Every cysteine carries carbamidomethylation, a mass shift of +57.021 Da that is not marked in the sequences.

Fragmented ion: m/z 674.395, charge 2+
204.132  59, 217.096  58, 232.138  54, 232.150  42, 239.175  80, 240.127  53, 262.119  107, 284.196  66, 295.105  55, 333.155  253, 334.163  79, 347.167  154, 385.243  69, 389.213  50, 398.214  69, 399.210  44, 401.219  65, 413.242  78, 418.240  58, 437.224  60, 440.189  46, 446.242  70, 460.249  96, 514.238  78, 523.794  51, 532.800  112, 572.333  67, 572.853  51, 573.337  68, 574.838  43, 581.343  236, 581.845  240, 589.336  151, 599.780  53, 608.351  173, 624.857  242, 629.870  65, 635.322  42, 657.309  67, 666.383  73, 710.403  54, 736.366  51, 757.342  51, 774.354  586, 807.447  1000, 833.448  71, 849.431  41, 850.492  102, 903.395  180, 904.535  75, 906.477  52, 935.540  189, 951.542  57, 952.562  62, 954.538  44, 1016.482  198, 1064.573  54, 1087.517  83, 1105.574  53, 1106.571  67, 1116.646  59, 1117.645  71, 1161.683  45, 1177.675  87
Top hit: AVLEKPHIIN(+0.98)GR - 0.98
PTMs: deamidation on N10 | Elemental formula: C60H102N18O17 | Calculated monoisotopic mass: 1346.7670 Da | Cleavages seen: 9 of 11
Ion assignments: 807.447 is y7 | 935.540 is y8 | 347.167 is y3 | 589.336 is y10^2 | 532.800 is y9^2 | 460.249 is y4 | 1177.675 is y10 | 413.242 is b4 | 1117.645 is b10 iso1 | 385.243 is a4 | 573.337 is y5 | 284.196 is b3 | 629.870 is y11-18^2 | 1116.646 is b10 | 232.138 is y2 | 1064.573 is y9 | 710.403 is y6 | 523.794 is y9-18^2

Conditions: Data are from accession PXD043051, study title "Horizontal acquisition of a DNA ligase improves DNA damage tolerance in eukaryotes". Sample organism: Adineta vaga. The sample: material: whole animal soluble protein extract. Enzymatic digestion was performed using trypsin. The instrument used was timsTOF Pro.